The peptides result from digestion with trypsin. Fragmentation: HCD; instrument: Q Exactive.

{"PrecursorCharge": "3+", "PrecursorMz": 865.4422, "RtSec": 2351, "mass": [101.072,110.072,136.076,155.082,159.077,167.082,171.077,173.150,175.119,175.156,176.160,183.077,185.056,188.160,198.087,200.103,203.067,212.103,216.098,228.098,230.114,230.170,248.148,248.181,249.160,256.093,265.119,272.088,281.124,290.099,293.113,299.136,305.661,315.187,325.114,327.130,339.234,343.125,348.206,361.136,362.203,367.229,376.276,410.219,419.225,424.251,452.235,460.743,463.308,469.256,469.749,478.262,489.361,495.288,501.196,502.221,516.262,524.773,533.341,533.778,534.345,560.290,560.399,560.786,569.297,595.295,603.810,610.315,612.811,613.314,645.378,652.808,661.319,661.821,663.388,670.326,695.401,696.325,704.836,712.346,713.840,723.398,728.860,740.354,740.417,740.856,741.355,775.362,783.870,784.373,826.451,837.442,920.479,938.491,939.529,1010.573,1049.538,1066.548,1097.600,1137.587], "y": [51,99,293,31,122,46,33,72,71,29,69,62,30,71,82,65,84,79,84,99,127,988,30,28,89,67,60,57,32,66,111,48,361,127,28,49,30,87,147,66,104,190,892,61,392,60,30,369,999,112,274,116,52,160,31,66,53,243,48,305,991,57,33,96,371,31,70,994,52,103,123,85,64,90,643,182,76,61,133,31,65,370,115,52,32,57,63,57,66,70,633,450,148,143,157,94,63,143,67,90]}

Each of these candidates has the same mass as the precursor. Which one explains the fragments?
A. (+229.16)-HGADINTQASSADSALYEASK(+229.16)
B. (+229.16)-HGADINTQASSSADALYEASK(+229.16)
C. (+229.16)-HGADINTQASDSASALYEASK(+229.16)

Answer: C

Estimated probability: 99%
Ion assignments: y1 at 376.276 | y2 at 463.308 | y3 at 534.345 | y4 at 663.388 | y5 at 826.451 | y6 at 939.529 | y7 at 1010.573 | y8 at 1097.600 | b1 at 367.229 | b2 at 424.251 | b3 at 495.288 | b3^2 at 248.148 | b4 at 610.315 | b4^2 at 305.661 | b5 at 723.398 | b5^2 at 362.203 | b6 at 837.442 | b6^2 at 419.225 | b7 at 938.491 | b7^2 at 469.749 | b8 at 1066.548 | b8^2 at 533.778 | b9 at 1137.587 | b9^2 at 569.297 | b10^2 at 612.811 | b11^2 at 670.326 | b12^2 at 713.840 | y4-H2O at 645.378 | b6-H2O^2 at 410.219 | b7-H2O at 920.479 | b7-H2O^2 at 460.743 | b8-H2O^2 at 524.773 | b9-H2O^2 at 560.290 | b9-NH3^2 at 560.786 | b10-H2O^2 at 603.810 | b11-H2O^2 at 661.319 | b12-H2O^2 at 704.836 | b13-H2O^2 at 740.354 | b14-H2O^2 at 783.870 | a1 at 339.234 | a5 at 695.401 | int(AS) at 159.077 | int(SD-H2O) at 185.056 | int(NT-H2O) at 198.087 | int(QA) at 200.103 | int(SD) at 203.067 | int(TQ-H2O) at 212.103 | int(NT) at 216.098 | int(TQ) at 230.114 | int(YE-CO) at 265.119 | int(SDS-H2O) at 272.088 | int(SDS) at 290.099 | int(YE) at 293.113 | int(ASDS) at 361.136 | Q immonium at 101.072 | H immonium at 110.072 | Y immonium at 136.076 | whole tag at 230.170 | b11-H2O^2+i at 661.821 | b13-H2O^2+i at 740.856 | b13-H2O^2+2i at 741.355 | b14-H2O^2+i at 784.373